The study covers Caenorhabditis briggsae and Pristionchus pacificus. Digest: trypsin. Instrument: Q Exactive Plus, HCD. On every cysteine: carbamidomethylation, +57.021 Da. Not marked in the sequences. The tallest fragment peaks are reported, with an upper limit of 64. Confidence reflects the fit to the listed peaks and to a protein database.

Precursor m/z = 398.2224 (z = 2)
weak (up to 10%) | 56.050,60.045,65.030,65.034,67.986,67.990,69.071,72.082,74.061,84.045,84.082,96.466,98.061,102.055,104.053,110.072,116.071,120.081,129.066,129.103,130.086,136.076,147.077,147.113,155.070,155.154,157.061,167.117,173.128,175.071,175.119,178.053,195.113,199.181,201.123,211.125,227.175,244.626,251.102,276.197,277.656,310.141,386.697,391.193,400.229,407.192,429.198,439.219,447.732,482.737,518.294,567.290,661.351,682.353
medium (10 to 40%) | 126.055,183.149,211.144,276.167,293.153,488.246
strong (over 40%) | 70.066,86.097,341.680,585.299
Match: IPPPDTR - high
Modified residues: none
Molecular formula: C35H58N10O11
Calculated mass: 794.4287 Da
Explained intensity: 79%
Cleavages seen: 6 of 6
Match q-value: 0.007
Protein: Vab-10 (WBGene00097822, A0A2A6BT21)
Location: 1469-1475
Organism: Pristionchus pacificus
Precursor neutral mass: 794.430 Da
Stretches of unproven order: none
Matched peaks:
- 341.680: y6++
- 585.299: y5
- 70.066: imm(P)
- 86.097: imm(L/I)
- 183.149: a2
- 276.167: y2
- 293.153: y5++
- 211.144: b2
- 488.246: y4
- 682.353: y6
- 407.192: int. PPPD
- 175.119: y1
- 195.113: int. PP
- 244.626: y4++
- 391.193: y3
- 74.061: imm(T)
- 310.141: int. PPD
- 167.117: int. PP-CO
- 567.290: y5-H2O